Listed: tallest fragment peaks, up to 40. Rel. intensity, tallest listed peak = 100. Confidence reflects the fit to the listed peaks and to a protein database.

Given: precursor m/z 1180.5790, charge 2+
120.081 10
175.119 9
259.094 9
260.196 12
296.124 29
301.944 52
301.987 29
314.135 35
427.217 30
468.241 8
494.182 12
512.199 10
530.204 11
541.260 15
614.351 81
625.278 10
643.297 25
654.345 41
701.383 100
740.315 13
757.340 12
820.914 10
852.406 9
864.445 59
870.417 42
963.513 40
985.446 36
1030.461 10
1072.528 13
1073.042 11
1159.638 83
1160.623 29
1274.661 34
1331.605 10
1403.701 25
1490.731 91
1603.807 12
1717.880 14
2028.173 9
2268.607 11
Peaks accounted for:
| m/z | ion |
|---|---|
| 260.196 | y2 |
| 614.351 | y5 |
| 701.383 | y6 |
| 864.445 | y7 |
| 963.513 | y8 |
| 1159.638 | y10 |
| 1274.661 | y11 |
| 1403.701 | y12 |
| 1490.731 | y13 |
| 1603.807 | y14 |
| 1717.880 | y15 |
| 1072.528 | y19(2+) |
| 314.135 | b3 |
| 530.204 | b5 |
| 643.297 | b6 |
| 757.340 | b7 |
| 870.417 | b8 |
| 296.124 | b3-18 |
| 512.199 | b5-18 |
| 625.278 | b6-18 |
| 740.315 | b7-17 |
| 852.406 | b8-18 |
| 427.217 | int(PSEL) |
| 541.260 | int(PSELN) |
| 654.345 | int(PSELNI) |
Suggested sequence: SEPSELNISEDPVVYSPQEIK (confidence 0.99)
Molecular formula: C103H162N24O39 | Monoisotopic mass: 2359.1431 Da | Mass error: +0.1 ppm | Matched intensity: 77% | Bond coverage: 14 of 20 | Source protein: Phosphatidylinositol-3-phosphatase SAC1 (SAC1, Q7XZU3) | Residues: 66-86 | Observed mass: 2359.143 Da | Order not fixed by the main ion series: S1-E2, S4-E5, P12-V13, P17-E19, I20-K21

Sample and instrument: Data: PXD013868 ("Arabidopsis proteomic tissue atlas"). This one is from Arabidopsis thaliana. Sample conditions: strain: Columbia-0; genotype: wild type. Digestion of the proteins employed trypsin. Fragment spectra were generated by HCD and measured on Q Exactive HF.